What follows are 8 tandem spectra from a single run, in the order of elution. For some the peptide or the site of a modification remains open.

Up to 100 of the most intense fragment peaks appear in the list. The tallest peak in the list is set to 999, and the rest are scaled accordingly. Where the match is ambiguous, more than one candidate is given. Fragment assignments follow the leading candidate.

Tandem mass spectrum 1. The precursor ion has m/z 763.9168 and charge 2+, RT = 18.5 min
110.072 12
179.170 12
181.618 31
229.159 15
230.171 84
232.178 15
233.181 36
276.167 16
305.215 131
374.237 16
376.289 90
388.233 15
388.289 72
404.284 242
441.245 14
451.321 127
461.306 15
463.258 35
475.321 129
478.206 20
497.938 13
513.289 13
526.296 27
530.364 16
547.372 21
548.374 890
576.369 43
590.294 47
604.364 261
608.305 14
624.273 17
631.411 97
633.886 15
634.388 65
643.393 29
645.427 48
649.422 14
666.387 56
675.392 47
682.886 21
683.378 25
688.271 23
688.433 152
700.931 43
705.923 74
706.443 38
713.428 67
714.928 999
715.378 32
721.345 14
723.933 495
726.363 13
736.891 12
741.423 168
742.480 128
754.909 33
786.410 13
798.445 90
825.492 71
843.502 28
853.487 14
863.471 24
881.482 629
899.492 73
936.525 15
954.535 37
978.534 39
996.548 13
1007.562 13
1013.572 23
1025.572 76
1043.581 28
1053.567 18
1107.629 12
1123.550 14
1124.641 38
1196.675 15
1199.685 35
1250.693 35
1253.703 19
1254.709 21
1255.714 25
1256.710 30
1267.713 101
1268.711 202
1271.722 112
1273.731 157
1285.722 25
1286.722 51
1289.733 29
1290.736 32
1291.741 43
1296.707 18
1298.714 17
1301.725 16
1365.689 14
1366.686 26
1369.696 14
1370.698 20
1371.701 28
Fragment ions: 110.072 [imm(H)]; 305.215 [cleaved tag]; 376.289 [a1]; 404.284 [b1]; 441.245 [b6-H3PO4++]; 451.321 [y1]; 475.321 [b2]; 513.289 [y7-H3PO4++]; 530.364 [y2-H2O]; 548.374 [y2]; 576.369 [a3]; 604.364 [b3]; 631.411 [y3-H3PO4]; 688.433 [y4-H3PO4]; 713.428 [a4]; 714.928 [precursor-H3PO4++]; 741.423 [b4]; 754.909 [precursor-H2O++]; 786.410 [y4]; 798.445 [b5]; 825.492 [y5-H3PO4]; 881.482 [b6-H3PO4]; 954.535 [y6-H3PO4]; 978.534 [b7-H3PO4]; 1025.572 [y7-H3PO4]; 1123.550 [y7]
Hits:
  (tmtpro)-VAEHGT(ph)PK(tmtpro), almost certain, 99%
Error: +2.6 ppm
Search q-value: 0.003

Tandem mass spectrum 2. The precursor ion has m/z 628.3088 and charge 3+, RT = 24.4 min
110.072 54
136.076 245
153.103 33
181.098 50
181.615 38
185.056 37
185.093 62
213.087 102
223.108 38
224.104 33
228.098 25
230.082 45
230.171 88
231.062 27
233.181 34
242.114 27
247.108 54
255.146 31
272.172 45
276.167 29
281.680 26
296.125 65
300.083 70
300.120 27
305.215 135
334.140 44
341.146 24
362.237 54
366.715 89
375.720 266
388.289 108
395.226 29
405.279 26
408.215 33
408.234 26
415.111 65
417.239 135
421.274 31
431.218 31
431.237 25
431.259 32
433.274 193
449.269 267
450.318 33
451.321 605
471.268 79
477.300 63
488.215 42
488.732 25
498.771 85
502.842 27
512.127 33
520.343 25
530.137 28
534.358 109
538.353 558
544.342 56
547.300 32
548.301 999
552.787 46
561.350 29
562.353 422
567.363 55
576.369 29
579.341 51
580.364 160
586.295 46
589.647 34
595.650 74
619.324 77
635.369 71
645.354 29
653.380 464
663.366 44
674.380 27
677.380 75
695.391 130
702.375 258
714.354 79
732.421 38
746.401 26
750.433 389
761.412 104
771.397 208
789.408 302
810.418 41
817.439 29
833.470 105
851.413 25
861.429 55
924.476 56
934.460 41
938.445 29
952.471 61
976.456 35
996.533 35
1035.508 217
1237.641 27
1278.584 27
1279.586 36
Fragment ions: 136.076 [imm(Y)]; 185.093 [int. DP-CO]; 213.087 [int. DP]; 224.104 [int. PGS-H2O]; 242.114 [int. PGS]; 300.120 [int. PDS]; 305.215 [cleaved tag]; 366.715 [y4-H2O++]; 375.720 [y4++]; 405.279 [a1]; 417.239 [y5-H3PO4++]; 433.274 [b1]; 451.321 [y1]; 498.771 [y6-H3PO4++]; 520.343 [y2-H2O]; 538.353 [y2]; 548.301 [b2]; 595.650 [precursor-H3PO4+++]; 619.324 [y9-H3PO4++]; 635.369 [y3-H2O]; 645.354 [b3]; 653.380 [y3]; 674.380 [a4]; 702.375 [b4]; 732.421 [y4-H2O]; 750.433 [y4]; 761.412 [a5]; 771.397 [b5-H2O]; 789.408 [b5]; 833.470 [y5-H3PO4]; 924.476 [a6]; 934.460 [b6-H2O]; 952.471 [b6]; 996.533 [y6-H3PO4]; 1035.508 [b7-H3PO4]; 1237.641 [y9-H3PO4]
Hits:
  (tmtpro)-QDPGSYT(ph)PDSK(tmtpro), almost certain, 99%
Error: +2.1 ppm
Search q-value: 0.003

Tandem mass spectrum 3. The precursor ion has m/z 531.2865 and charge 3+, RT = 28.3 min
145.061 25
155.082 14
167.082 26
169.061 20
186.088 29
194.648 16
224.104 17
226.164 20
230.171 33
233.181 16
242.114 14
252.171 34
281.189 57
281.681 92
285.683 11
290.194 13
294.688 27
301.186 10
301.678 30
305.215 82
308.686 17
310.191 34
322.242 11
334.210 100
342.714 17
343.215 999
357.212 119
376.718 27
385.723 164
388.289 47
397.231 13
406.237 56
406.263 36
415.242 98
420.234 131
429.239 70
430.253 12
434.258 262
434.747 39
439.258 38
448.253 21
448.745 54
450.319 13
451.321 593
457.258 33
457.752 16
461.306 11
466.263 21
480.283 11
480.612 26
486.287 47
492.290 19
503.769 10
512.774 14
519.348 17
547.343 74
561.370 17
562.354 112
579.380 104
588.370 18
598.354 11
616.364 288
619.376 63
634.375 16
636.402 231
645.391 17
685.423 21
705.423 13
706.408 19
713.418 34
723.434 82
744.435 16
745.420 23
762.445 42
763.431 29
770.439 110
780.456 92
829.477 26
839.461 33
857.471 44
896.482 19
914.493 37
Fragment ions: 145.061 [int. GS]; 155.082 [int. PG]; 186.088 [int. GQ]; 224.104 [int. PGS-H2O]; 226.164 [y1++]; 242.114 [int. PGS]; 281.681 [y2-NH3++]; 290.194 [y2++]; 305.215 [cleaved tag]; 310.191 [y3-NH3++]; 406.263 [a1]; 430.253 [y6-H2O++]; 434.258 [b1]; 439.258 [y6++]; 451.321 [y1]; 519.348 [a2]; 547.343 [b2]; 561.370 [y2-H2O]; 562.354 [y2-NH3]; 579.380 [y2]; 616.364 [b3-H3PO4]; 619.376 [y3-NH3]; 636.402 [y3]; 705.423 [y4-H2O]; 706.408 [y4-NH3]; 713.418 [b4-H3PO4]; 723.434 [y4]; 762.445 [y5-H2O]; 763.431 [y5-NH3]; 770.439 [b5-H3PO4]; 780.456 [y5]; 857.471 [b6-H3PO4]; 914.493 [b7-H3PO4]
Hits:
  (tmtpro)-ELS(ph)PGSGQK(tmtpro) picked at isotope +1, almost certain, 99%
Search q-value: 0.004

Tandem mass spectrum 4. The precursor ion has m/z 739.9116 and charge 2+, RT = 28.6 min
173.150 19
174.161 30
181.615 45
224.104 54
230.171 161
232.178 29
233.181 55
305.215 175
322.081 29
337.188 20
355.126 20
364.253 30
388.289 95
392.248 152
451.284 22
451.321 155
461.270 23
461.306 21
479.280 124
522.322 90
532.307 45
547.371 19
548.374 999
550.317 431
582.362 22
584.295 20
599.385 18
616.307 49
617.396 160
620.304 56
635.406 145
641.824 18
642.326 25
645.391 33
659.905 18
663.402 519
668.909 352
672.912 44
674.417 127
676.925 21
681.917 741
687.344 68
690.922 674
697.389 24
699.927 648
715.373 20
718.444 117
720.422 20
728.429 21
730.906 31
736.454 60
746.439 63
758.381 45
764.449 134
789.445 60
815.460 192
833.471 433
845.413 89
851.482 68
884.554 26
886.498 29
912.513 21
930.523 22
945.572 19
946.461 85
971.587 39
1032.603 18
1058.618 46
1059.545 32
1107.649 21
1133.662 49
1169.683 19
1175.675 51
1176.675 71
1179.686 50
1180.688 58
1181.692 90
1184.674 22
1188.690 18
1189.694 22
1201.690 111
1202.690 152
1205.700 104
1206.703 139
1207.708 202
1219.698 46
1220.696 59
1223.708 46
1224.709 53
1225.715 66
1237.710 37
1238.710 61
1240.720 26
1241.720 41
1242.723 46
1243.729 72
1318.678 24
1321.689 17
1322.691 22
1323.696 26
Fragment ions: 305.215 [cleaved tag]; 364.253 [a1]; 392.248 [b1]; 451.284 [a2]; 451.321 [y1]; 461.270 [b2-H2O]; 479.280 [b2]; 522.322 [a3]; 532.307 [b3-H2O]; 548.374 [y2]; 550.317 [b3]; 617.396 [y3-H3PO4]; 635.406 [a4]; 645.391 [b4-H2O]; 663.402 [b4]; 690.922 [precursor-H3PO4++]; 715.373 [y3]; 718.444 [y4-H3PO4]; 730.906 [precursor-H2O++]; 736.454 [a5]; 746.439 [b5-H2O]; 764.449 [b5]; 833.471 [b6-H3PO4]; 930.523 [b7-H3PO4]
Hits:
  (tmtpro)-SSAITS(ph)PK(tmtpro), almost certain, 99%
Error: +3.2 ppm
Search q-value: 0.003
Peptide ends: one end was not made by the enzyme

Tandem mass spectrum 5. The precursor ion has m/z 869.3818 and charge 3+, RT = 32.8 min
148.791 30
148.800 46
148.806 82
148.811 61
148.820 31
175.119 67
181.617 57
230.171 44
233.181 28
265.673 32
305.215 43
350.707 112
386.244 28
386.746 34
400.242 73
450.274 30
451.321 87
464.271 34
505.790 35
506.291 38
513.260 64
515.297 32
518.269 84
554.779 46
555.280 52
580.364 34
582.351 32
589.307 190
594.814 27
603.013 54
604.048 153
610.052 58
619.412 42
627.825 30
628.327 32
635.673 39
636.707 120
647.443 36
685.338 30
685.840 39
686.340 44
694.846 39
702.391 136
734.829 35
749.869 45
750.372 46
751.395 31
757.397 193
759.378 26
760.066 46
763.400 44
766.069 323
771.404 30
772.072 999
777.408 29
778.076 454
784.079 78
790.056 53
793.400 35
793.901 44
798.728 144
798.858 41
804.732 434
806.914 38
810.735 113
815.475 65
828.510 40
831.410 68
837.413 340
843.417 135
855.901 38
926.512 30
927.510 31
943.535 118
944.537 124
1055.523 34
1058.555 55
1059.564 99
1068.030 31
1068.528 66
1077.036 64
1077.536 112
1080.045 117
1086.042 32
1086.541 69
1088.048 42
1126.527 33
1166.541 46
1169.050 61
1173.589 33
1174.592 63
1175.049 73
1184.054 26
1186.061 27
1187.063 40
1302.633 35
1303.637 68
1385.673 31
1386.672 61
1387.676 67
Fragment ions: 175.119 [y1]; 265.673 [b2-H3PO4++]; 305.215 [cleaved tag]; 513.260 [b6-H3PO4++]; 518.269 [y5]; 589.307 [y6]; 702.391 [y7]; 815.475 [y8]; 926.512 [y9-NH3]; 927.510 [y9-NH3 M+1]; 943.535 [y9]; 944.537 [y9 M+1]; 1058.555 [y10]; 1173.589 [y11]; 1302.633 [y12]; 1385.673 [y13-H3PO4]
Hits:
  (tmtpro)-S(ph)RTS(ph)VQT(ph)EDDQLIAGQSAR, about even, 55%
  (tmtpro)-S(ph)RT(ph)SVQT(ph)EDDQLIAGQSAR, less likely, 30%
  (tmtpro)-SRT(ph)S(ph)VQT(ph)EDDQLIAGQSAR, less likely, 5%
  none of these, less likely, 10%

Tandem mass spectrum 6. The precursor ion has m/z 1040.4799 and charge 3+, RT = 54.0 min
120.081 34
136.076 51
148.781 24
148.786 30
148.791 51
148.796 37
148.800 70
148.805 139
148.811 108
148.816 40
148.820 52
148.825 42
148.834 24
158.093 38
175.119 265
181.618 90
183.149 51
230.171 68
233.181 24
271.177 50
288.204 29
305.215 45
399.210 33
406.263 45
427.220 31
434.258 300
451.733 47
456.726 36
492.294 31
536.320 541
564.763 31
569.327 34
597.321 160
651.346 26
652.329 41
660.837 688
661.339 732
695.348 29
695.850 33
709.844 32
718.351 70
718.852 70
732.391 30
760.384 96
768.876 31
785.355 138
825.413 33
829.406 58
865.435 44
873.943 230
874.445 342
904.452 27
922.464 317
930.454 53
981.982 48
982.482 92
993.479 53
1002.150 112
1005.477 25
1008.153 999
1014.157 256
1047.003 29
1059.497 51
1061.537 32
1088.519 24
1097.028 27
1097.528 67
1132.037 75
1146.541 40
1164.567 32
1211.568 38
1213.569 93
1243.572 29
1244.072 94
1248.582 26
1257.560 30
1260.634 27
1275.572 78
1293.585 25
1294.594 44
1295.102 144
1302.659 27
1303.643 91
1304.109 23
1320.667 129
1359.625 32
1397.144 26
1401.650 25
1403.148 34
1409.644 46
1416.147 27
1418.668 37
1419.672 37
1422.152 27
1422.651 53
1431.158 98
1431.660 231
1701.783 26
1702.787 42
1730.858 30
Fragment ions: 120.081 [imm(F)]; 136.076 [imm(Y)]; 158.093 [y1-NH3]; 175.119 [y1]; 271.177 [y2-NH3]; 288.204 [y2]; 305.215 [cleaved tag]; 399.210 [int. GGQR]; 406.263 [a1]; 427.220 [int. SEPL]; 434.258 [b1]; 536.320 [y4]; 569.327 [a2]; 597.321 [b2]; 651.346 [y5]; 652.329 [y12-NH3++]; 660.837 [y12++]; 661.339 [y12++ M+1]; 709.844 [y13-NH3++]; 718.351 [y13++]; 718.852 [y13++ M+1]; 732.391 [a3]; 760.384 [b3]; 825.413 [y7]; 829.406 [b4-H2O]; 904.452 [y8-H2O]; 922.464 [y8]; 930.454 [b5-H2O]; 1059.497 [b6-H2O]; 1061.537 [y9-NH3]; 1243.572 [b20-H3PO4++]; 1275.572 [b8-H2O]; 1293.585 [b8]; 1294.594 [y23-H3PO4++]; 1302.659 [y12-H2O]; 1303.643 [y12-NH3]; 1320.667 [y12]; 1418.668 [y13-NH3]; 1419.672 [y13-NH3 M+1]; 1701.783 [b12-H3PO4]; 1702.787 [b12-H3PO4 M+1]
Hits:
  (tmtpro)-EYYSTESEPLT(ph)N(deam)GGQRPSSDTFLR, highly likely, 90%
Error: +2.7 ppm

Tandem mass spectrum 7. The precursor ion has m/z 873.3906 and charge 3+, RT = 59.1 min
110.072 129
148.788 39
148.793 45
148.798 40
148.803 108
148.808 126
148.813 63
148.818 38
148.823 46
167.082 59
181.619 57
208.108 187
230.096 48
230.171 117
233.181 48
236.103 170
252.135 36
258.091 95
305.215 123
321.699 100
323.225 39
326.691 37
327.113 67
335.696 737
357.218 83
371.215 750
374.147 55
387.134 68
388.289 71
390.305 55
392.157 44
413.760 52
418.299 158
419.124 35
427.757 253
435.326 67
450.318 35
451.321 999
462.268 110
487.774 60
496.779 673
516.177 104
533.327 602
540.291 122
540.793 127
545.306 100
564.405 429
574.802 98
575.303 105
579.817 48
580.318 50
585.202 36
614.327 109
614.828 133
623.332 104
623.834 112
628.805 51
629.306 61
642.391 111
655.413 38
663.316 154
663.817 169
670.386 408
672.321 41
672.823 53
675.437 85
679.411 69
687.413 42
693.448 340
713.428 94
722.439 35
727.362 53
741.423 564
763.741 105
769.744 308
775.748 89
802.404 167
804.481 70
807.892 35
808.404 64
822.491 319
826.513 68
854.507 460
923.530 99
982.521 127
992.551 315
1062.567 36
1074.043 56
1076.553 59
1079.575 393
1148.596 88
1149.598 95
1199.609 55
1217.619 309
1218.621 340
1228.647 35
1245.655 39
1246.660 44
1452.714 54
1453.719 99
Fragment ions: 110.072 [imm(H)]; 230.096 [int. PC(cam)-CO]; 258.091 [int. PC(cam)]; 305.215 [cleaved tag]; 326.691 [b3-H2O++]; 335.696 [b3++]; 371.215 [b4++]; 387.134 [int. PC(cam)E]; 390.305 [a1]; 418.299 [b1]; 419.124 [int. C(cam)EE]; 427.757 [b5++]; 451.321 [y1]; 462.268 [b6-H3PO4++]; 516.177 [int. PC(cam)EE]; 533.327 [b2]; 540.291 [y6++]; 540.793 [y6++ M+1]; 564.405 [y2]; 574.802 [y7-H3PO4++]; 575.303 [y7-H3PO4++ M+1]; 642.391 [a3]; 670.386 [b3]; 675.437 [y3-H2O]; 693.448 [y3]; 713.428 [a4]; 741.423 [b4]; 804.481 [y4-H2O]; 822.491 [y4]; 826.513 [a5]; 854.507 [b5]; 923.530 [b6-H3PO4]; 982.521 [y5]; 1079.575 [y6]; 1148.596 [y7-H3PO4]; 1149.598 [y7-H3PO4 M+1]
Hits:
  (tmtpro)-LDHALS(ph)S(ph)PSS(ph)PC(cam)EEIK(tmtpro), more likely than not, 70%
  (tmtpro)-LDHALS(ph)SPS(ph)S(ph)PC(cam)EEIK(tmtpro), less likely, 15%
  (tmtpro)-LDHALSS(ph)PS(ph)S(ph)PC(cam)EEIK(tmtpro), less likely, 5%

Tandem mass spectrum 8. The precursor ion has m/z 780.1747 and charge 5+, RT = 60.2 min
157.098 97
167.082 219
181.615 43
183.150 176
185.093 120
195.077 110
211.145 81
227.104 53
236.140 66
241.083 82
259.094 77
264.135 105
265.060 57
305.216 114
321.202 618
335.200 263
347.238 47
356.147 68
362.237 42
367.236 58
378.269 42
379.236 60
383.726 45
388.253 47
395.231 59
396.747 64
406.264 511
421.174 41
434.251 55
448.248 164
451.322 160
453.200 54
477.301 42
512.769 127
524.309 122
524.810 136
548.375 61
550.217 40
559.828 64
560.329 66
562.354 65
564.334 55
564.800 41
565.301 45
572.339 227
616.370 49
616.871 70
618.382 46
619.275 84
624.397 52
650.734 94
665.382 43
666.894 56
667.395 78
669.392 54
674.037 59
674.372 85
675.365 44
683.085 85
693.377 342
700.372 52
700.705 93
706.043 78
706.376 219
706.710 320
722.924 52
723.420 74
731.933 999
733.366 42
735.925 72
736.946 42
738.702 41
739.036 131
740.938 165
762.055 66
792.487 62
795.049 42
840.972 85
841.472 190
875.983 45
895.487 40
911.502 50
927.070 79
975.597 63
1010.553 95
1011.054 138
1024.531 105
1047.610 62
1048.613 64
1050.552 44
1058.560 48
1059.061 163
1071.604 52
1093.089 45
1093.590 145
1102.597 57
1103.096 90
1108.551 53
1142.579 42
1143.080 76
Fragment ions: 305.216 [cleaved tag]; 378.269 [a1]; 396.747 [y7++]; 406.264 [b1]; 524.309 [y10++]; 524.810 [y10++ M+1]; 559.828 [y11++]; 560.329 [y11++ M+1]; 572.339 [b3-H3PO4]; 616.370 [y12++]; 616.871 [y12++ M+1]; 624.397 [y5]; 666.894 [y13++]; 667.395 [y13++ M+1]; 669.392 [b4-H3PO4]; 792.487 [y7]; 840.972 [y16++]; 895.487 [b6-H3PO4]; 1010.553 [y20-NH3++]; 1011.054 [y20-NH3++ M+1]; 1024.531 [b7-H3PO4]; 1047.610 [y10]; 1048.613 [y10 M+1]; 1142.579 [y22-NH3++]; 1143.080 [y22-NH3++ M+1]
Hits:
  (tmtpro)-TPS(ph)PPEEPS(ph)PLPS(ph)PTASPNHTLAPASPAPVRPR, less likely, 30%
  (tmtpro)-TPS(ph)PPEEPS(ph)PLPSPTAS(ph)PNHTLAPASPAPVRPR, less likely, 30%
  (tmtpro)-TPS(ph)PPEEPSPLPS(ph)PTAS(ph)PNHTLAPASPAPVRPR, less likely, 20%
  none of these, less likely, 20%

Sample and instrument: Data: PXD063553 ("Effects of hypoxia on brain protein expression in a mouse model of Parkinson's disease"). Taxonomy: Mus musculus. The study tests whether chronic continuous hypoxia (11% oxygen) prevents neurodegeneration in a mouse Parkinson's disease model made by intrastriatal injection of alpha-synuclein preformed fibrils, with alpha-synuclein monomer as the control. Substantia nigra proteomes and phosphoproteomes from four groups (monomer or fibril injection, each under normoxia or hypoxia) were quantified by TMTpro multiplexing. Conditions of this sample: strain: C57BL/6J; material: substantia nigra; extract: phosphopeptide enrichment (Fe-NTA); method: TMTpro multiplex, Orbitrap LC-MS/MS; mixed conditions: alpha-synuclein monomer or preformed fibril injection, normoxia (21% oxygen) or hypoxia (11% oxygen). Proteolytic enzyme: trypsin. MS/MS fragmentation: HCD.